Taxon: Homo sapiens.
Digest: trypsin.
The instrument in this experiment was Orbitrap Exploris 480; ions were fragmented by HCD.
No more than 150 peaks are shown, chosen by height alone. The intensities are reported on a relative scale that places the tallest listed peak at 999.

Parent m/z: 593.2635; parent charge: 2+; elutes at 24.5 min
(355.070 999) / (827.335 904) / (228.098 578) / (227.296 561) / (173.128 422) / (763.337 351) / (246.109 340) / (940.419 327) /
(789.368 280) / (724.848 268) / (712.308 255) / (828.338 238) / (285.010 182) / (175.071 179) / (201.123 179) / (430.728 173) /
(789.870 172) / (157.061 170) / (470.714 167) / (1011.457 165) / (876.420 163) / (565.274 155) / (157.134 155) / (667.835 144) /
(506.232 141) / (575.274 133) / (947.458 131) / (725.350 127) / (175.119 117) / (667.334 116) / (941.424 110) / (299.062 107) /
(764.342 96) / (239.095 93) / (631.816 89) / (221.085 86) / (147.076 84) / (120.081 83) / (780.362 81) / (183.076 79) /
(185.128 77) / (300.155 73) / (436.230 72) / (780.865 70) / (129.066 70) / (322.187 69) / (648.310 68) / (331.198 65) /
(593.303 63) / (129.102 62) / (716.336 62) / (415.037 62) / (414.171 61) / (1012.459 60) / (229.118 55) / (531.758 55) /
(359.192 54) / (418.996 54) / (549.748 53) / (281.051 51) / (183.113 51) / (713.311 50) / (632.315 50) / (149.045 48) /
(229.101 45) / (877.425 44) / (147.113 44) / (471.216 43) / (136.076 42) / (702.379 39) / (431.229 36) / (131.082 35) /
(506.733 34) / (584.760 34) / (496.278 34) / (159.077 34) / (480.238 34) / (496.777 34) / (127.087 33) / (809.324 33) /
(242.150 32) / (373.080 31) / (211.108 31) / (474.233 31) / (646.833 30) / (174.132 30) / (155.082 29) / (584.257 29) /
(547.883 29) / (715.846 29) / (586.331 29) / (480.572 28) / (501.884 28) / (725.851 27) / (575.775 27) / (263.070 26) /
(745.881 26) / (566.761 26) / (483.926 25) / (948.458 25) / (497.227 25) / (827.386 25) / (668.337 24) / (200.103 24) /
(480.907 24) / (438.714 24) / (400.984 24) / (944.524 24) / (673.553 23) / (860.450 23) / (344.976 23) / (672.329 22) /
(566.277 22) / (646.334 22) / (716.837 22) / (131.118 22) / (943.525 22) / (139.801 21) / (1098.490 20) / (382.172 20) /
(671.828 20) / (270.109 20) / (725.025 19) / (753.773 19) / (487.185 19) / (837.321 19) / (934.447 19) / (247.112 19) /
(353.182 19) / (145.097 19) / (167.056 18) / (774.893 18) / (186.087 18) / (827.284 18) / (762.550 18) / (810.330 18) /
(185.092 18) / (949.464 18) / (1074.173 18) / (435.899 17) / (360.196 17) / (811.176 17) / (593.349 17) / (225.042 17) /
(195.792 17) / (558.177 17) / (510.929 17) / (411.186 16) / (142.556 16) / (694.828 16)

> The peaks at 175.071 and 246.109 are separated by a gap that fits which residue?
Peak-to-peak difference 71.038; matches alanine (A), residue mass 71.037.

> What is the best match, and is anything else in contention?
  SSALDM[Oxidation]ENFR: 0.99

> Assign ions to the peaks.
y6 = 827.335; b3-H2O = 228.098; y6-CH4SO = 763.337; b3 = 246.109; y7 = 940.419; y5 = 712.308; y6 13C = 828.338; b2 = 175.071; b2-H2O = 157.061; y7++ = 470.714; y8 = 1011.457; y7-CH4SO = 876.420; y4 = 565.274; y8++ = 506.232; y8-CH4SO = 947.458; y1 = 175.119; y7 13C = 941.424; y6-CH4SO 13C = 764.342; a2 = 147.076; imm F = 120.081; internal ALD = 300.155; y3 = 436.230; y2 = 322.187; y5-CH4SO = 648.310; a4 = 331.198; y6++ = 414.171; y8 13C = 1012.459; b4 = 359.192; y9++ = 549.748; y5 13C = 713.311; b3-H2O 13C = 229.101; y7-CH4SO 13C = 877.425; y7++ 13C = 471.216; y8++ 13C = 506.733; precursor-H2O++ 13C = 584.760; y6-H2O = 809.324; y8-CH4SO++ = 474.233; precursor-H2O++ = 584.257; y8-CH4SO 13C = 948.458; y8-H2O++ = 497.227; y7-CH4SO++ = 438.714; y4 13C = 566.277; y9 = 1098.490; y6-CH4SO++ = 382.172; b3 13C = 247.112; y6-H2O 13C = 810.330; y8-CH4SO 13C2 = 949.464; b4 13C = 360.196

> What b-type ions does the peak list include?
b2, b3 and b4.

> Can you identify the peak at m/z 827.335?
m/z 827.335 represents y6, namely the last 6 residues (DMENFR), charge 1+.